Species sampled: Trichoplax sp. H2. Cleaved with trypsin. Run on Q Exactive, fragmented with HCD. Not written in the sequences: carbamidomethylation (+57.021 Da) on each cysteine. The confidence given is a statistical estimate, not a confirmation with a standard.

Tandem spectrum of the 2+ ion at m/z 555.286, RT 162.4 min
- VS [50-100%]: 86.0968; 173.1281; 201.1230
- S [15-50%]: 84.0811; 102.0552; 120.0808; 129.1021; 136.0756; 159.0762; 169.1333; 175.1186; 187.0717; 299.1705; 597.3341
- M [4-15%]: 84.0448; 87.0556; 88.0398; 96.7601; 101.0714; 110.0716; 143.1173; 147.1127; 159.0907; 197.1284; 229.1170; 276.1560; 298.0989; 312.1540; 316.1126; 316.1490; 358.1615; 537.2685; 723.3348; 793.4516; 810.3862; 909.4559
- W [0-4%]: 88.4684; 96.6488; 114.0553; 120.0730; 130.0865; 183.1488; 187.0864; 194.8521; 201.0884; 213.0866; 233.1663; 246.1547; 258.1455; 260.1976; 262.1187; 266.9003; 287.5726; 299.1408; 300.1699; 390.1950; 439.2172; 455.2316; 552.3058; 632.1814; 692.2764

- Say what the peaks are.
  m/z 173.1281: a2
m/z 86.0968: immonium L/I
m/z 201.1230: b2
m/z 129.1021: y1-H2O
m/z 136.0756: immonium Y
m/z 102.0552: immonium E
m/z 84.0811: immonium K-NH3
m/z 147.1127: y1
m/z 909.4559: y7
m/z 84.0448: immonium E-H2O
m/z 358.1615: int VEE
m/z 810.3862: y6
m/z 229.1170: int VE
m/z 276.1560: y2
m/z 439.2172: y3
m/z 552.3058: y4
m/z 455.2316: y7^2+
m/z 258.1455: y2-H2O
m/z 130.0865: y1-NH3

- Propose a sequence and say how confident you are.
  SLVEEIYEK
Estimated confidence: highly likely, 90%

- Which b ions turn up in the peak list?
  b2.